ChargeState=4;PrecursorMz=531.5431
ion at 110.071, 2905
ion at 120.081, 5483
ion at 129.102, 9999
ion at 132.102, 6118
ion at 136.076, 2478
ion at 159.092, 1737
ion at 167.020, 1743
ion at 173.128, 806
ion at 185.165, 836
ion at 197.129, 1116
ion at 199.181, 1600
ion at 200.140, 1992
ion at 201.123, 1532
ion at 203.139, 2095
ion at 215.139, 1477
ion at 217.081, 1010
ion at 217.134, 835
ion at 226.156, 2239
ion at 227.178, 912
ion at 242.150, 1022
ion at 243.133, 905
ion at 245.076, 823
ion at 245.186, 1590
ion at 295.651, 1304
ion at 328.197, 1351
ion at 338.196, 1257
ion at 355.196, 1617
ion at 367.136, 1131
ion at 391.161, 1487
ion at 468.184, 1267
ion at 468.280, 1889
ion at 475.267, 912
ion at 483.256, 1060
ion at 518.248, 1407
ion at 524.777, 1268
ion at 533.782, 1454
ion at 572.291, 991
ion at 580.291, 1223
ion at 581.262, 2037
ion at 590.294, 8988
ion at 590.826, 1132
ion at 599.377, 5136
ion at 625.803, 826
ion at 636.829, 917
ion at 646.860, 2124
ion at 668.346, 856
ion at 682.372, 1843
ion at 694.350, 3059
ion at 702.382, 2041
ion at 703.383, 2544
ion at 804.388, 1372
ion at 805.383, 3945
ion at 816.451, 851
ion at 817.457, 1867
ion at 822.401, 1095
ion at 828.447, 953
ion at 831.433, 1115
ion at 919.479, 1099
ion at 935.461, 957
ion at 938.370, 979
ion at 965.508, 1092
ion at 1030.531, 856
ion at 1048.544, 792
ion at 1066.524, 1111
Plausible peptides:
* AKQFDIQLLTHNDPKELL: secure
Modified residues: none
Formula: C96H155N25O29
Monoisotopic mass: 2122.1423 Da
Mass error: +0.5 ppm
Intensity explained: 54%
Cleavages seen: 12 of 17
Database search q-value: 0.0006
From protein: Glutamate--cysteine ligase regulatory subunit (GCLM, P48507)
Protein positions: 204-221
Organism: Homo sapiens
Neutral mass: 2122.143 Da
Fragment assignments: b5 = 590.294, y1 = 132.102, imm F = 120.081, y5 = 599.377, imm H = 110.071, b6 = 703.383, internal-PK = 226.156, y11^2+ = 646.860, y12-17^2+ = 702.382, b2 = 200.140, internal-PKEL = 468.280, internal-PKE = 355.196, y2 = 245.186, internal-QFD = 391.161, internal-LT = 215.139, y9^2+ = 533.782, b3 = 328.197, b5^2+ = 295.651, y9-18^2+ = 524.777, internal-THND = 468.184, internal-HND = 367.136, internal-LT-18 = 197.129, b7 = 831.433, y8 = 965.508, y8^2+ = 483.256, internal-IQ = 242.150, y7 = 828.447, b4 = 475.267, y2-18 = 227.178, internal-EL = 243.133, y9-18 = 1048.544

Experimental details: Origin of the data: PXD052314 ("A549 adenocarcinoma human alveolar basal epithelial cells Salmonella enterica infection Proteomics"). The study's record names Escherichia coli and Homo sapiens. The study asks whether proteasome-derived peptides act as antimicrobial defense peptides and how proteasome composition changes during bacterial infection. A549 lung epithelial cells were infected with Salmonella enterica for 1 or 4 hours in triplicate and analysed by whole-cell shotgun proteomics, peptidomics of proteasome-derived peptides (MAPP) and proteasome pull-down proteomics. Recorded for this sample: strain: A549; material: cells. Enzyme field: none; sample not digested. How were the spectra acquired? On Orbitrap Exploris 480, using HCD.